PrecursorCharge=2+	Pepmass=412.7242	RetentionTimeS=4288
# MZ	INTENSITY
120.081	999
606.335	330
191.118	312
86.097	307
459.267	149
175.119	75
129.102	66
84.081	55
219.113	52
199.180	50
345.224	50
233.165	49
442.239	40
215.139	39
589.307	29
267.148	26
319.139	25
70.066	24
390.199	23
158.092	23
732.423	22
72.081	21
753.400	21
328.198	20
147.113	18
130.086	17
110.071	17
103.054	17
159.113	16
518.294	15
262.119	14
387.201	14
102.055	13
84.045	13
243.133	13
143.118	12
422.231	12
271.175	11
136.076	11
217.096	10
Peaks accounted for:
ion	m/z
y1 +R	175.12
y3 +GL	345.22
y4 +N	459.27
y5 +F	606.34
y6 +F	753.40
b2 +AF	219.11
y1-NH3	158.09
y2-NH3	271.18
y3-NH3	328.20
y4-NH3	442.24
y5-NH3	589.31
a2	191.12
internal FN	262.12
internal FNG	319.14
L/I immonium	86.10
F immonium	120.08
Peptide: AFFNGLR - 0.99
Elemental formula: C39H57N11O9
Calculated mass: 823.4341 Da
Matched intensity: 81%
Neutral mass: 823.434 Da
Order taken from the database: G5-L6

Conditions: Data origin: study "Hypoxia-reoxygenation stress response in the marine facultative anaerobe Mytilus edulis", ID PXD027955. organism=Mytilus edulis. Conditions of this sample: material: digestive gland mitochondria; extract: phosphoprotein enrichment; treatment: hypoxia-reoxygenation (10 min anoxia, 15 min reoxygenation). Digested with trypsin. The instrument was Q Exactive.